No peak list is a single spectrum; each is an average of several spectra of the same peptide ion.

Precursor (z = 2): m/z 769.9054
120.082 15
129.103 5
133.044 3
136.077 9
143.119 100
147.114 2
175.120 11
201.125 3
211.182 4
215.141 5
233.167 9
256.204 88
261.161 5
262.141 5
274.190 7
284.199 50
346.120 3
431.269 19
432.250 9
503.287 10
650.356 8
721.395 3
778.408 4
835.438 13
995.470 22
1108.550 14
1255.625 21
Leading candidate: (cam)-ILFIC(cam)GGAFAGLDK (almost certain)
Modified residues: carbamidomethylation on the N-terminus and carbamidomethylation on C5
Theoretical neutral mass: 1537.7963 Da
Species: Escherichia coli
Identified fragments: 147.114 [y1], 262.141 [y2], 432.250 [y4], 503.287 [y5], 650.356 [y6], 721.395 [y7], 835.438 [y9], 995.470 [y10], 1108.550 [y11], 1255.625 [y12], 284.199 [b2], 431.269 [b3], 129.103 [y1-H2O], 143.119 [a1], 256.204 [a2], 233.167 [int. LF-CO], 261.161 [int. LF], 346.120 [int. C(cam)GGA], 120.082 [immonium F], 133.044 [immonium C(cam)]

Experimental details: Source species: Escherichia coli. The data were collected using HCD fragmentation.